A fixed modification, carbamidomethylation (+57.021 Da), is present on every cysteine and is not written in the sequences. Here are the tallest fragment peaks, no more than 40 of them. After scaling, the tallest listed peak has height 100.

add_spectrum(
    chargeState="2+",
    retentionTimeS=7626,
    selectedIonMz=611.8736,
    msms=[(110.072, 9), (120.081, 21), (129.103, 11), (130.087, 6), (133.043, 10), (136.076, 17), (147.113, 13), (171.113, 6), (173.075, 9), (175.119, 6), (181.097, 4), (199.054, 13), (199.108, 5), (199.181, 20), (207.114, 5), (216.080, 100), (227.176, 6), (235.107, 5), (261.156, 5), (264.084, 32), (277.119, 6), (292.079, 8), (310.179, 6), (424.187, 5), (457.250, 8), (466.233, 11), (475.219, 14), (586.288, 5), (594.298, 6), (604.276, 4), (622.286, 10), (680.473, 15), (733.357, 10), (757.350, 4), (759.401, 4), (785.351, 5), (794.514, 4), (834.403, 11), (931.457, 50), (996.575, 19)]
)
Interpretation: ILN[+0.9840]SNPPLIIK
Confidence: moderate
Explained peaks: 129.103 (y1-H2O) | 130.087 (y1-NH3) | 147.113 (y1) | 199.181 (a2) | 227.176 (b2) | 680.473 (y6) | 794.514 (y7) | 996.575 (y9)

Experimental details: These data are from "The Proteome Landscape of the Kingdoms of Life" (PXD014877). Recorded for this sample: organism: Gallus gallus; fraction: high-pH fraction 7. The proteins had been digested by trypsin. The spectra come from Q Exactive, and fragmentation was by HCD.